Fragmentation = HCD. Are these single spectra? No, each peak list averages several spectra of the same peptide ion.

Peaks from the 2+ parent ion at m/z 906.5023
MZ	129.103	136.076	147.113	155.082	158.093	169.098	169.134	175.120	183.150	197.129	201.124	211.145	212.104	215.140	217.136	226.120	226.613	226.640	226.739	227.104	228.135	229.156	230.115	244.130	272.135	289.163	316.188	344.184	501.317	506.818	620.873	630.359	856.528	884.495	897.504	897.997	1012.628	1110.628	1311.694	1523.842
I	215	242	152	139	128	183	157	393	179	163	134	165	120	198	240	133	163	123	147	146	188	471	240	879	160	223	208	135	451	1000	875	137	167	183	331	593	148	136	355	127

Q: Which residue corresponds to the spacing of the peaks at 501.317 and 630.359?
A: Between the peaks lies a gap of 129.042, matching glutamate (E), for which the residue mass is 129.043.

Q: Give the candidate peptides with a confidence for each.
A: INQTDIDRLIELVGGR
Confidence: 0.99
Could also be: nothing close

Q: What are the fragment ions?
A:
* 158.093 = y1-NH3
* 175.120 = y1
* 212.104 = int. QT-H2O
* 228.135 = b2
* 230.115 = int. QT
* 272.135 = y3-NH3
* 289.163 = y3
* 501.317 = y5
* 506.818 = y9(2+)
* 620.873 = y11(2+)
* 630.359 = y6
* 856.528 = y8
* 897.504 = precursor-H2O(2+)
* 897.997 = precursor-NH3(2+)
* 1012.628 = y9
* 1110.628 = y10-NH3
* 1311.694 = b11
* 1523.842 = b13

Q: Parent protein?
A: PTS system trehalose-specific EIIBC component (treB, P36672), residues 5 to 20.

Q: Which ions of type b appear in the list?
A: b2, b11 and b13.

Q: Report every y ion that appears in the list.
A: y1, y3, y5, y6, y8, y9 and y11.

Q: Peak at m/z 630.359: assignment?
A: Peak m/z 630.359 -> y6: the last 6 residues (ELVGGR), charge 1+.